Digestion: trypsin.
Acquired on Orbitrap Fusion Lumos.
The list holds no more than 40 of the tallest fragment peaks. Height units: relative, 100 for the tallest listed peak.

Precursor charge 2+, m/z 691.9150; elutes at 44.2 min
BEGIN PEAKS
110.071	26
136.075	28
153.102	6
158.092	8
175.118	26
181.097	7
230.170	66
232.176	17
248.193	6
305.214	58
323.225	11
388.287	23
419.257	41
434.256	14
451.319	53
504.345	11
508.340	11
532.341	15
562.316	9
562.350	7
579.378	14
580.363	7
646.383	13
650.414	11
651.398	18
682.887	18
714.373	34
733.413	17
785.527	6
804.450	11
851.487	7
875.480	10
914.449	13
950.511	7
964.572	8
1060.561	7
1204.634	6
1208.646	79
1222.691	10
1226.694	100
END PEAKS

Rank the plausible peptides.
[TMTpro]-NLNSAQK[TMTpro] (confidence 99%)

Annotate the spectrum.
* 305.21 = tag ion
* 419.26 = b1
* 451.32 = y1
* 504.35 = a2
* 532.34 = b2
* 562.35 = y2-NH3
* 579.38 = y2
* 646.38 = b3
* 650.41 = y3
* 733.41 = b4
* 804.45 = b5
* 851.49 = y5
* 964.57 = y6

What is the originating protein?
Elongin-A (Eloa, Q8CB77), residues 443 to 449.